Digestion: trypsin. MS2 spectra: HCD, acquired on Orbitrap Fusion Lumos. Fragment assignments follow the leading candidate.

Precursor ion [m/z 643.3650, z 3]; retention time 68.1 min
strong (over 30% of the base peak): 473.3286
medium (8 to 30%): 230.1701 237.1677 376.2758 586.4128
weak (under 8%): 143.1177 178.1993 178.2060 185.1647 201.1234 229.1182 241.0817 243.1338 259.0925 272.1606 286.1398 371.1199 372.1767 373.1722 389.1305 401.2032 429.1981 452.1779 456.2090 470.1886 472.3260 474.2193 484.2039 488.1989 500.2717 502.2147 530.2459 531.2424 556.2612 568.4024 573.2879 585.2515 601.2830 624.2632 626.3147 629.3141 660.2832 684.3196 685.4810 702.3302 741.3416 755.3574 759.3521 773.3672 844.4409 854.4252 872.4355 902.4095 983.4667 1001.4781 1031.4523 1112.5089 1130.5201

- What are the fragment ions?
  y1 +K[TMT6plex] (376.2758) | y2 +P (473.3286) | y2++ (237.1677) | y3 +I (586.4128) | y4 +V (685.4810) | b2 +VE (229.1182) | b3 +G (286.1398) | b4 +S (373.1722) | b5 +D (488.1989) | b6 +I (601.2830) | b7 +T (702.3302) | b8 +G (759.3521) | b9 +I (872.4355) | b10 +E (1001.4781) | b11 +E (1130.5201) | y3-H2O (568.4024) | b5-H2O (470.1886) | b7-H2O (684.3196) | b8-H2O (741.3416) | b9-H2O (854.4252) | b10-H2O (983.4667) | b11-H2O (1112.5089) | a2 (201.1234) | a6 (573.2879) | a9 (844.4409) | internal EE-H2O (241.0817) | internal IE (243.1338) | internal EE (259.0925) | internal ITG (272.1606) | internal IEE (372.1767) | internal EGSD (389.1305) | internal TGIE (401.2032) | internal GIEE (429.1981) | cleaved tag (230.1701)

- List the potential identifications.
  VEGSDITGIEEIVIPK[TMT6plex]
Assignment confidence: 0.99

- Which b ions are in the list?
  b2, b3, b4, b5, b6, b7, b8, b9, b10 and b11.

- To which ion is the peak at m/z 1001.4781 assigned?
  mz=1001.4781; ion=b10; description=the first 10 residues (VEGSDITGIE), charge 1+

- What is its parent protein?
  Small ribosomal subunit protein mS39 (Ptcd3, Q14C51), residues 47 to 62.